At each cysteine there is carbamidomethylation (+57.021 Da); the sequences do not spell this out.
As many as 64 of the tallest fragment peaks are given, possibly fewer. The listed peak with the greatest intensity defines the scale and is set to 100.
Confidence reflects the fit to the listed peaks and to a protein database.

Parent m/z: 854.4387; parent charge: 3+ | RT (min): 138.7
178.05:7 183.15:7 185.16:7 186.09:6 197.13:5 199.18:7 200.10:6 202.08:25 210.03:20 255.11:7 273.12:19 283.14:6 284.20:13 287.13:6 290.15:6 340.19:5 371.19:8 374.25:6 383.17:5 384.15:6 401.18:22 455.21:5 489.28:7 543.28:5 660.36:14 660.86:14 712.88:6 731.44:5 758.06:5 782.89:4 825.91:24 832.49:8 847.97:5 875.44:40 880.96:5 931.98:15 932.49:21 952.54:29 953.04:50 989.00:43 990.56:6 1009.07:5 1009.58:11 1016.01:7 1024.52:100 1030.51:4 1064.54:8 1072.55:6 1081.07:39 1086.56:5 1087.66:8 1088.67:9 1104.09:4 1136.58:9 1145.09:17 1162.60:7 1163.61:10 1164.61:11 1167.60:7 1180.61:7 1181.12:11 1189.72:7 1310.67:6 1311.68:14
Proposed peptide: NSAQIANLVSEDEAAFLASLERGR (0.90)
PTMs: none | Elemental formula: C108H177N33O39 | Matched intensity: 57% | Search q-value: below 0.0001 | Source protein: Alanine--tRNA ligase, mitochondrial (AARS2, Q5JTZ9) | Precursor neutral mass: 2560.294 Da | Order not fixed by the main ion series: N1-S2, S10-D12, E13-R24
Fragment ions: int(AN) 186.09, int(AQ) 200.10, b2 202.08, b3-H2O 255.11, b3 273.12, int(SAQ) 287.13, b4-H2O 383.17, b4-NH3 384.15, b4 401.18, y12++ 660.36, y12++ isotope 660.86, y15++ 825.91, y16++ 875.44, y17++ 931.98, y17++ isotope 932.49, y18++ 989.00, y19-NH3++ 1016.01, y19++ 1024.52, y20-NH3++ 1072.55, y20++ 1081.07, y21-NH3++ 1136.58, y21++ 1145.09, y22++ 1180.61, y22++ isotope 1181.12

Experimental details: Species listed for the study: Homo sapiens and Mus musculus. enzyme=trypsin. Data were collected on Q Exactive.